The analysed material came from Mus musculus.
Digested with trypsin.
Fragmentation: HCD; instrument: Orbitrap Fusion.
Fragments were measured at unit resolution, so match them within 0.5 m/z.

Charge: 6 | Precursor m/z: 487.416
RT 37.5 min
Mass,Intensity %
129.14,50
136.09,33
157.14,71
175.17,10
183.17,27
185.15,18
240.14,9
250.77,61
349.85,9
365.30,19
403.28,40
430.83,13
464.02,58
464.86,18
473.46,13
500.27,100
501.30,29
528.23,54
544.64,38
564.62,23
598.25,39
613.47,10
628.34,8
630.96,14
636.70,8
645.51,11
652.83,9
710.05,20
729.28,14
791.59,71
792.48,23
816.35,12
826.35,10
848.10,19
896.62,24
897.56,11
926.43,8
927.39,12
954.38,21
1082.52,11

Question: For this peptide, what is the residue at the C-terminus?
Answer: Arginine [R].

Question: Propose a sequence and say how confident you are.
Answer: ALQSPEHHIDPIYEDRVYQKPPMR - 99%

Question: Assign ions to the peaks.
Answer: 136.09 is immonium Y, 157.14 is a2 or y1-H2O, 175.17 is y1, 185.15 is b2, 250.77 is y4^2+, 403.28 is y3, 500.27 is y4, 501.30 is y4 isotope, 528.23 is y12^3+, 544.64 is b14^3+, 598.25 is y14^3+, 613.47 is b11^2+, 628.34 is y5, 645.51 is y10^2+, 710.05 is y11^2+, 791.59 is y12^2+, 816.35 is b14^2+, 848.10 is y13^2+, 896.62 is y14^2+, 954.38 is y15^2+, 1082.52 is b18^2+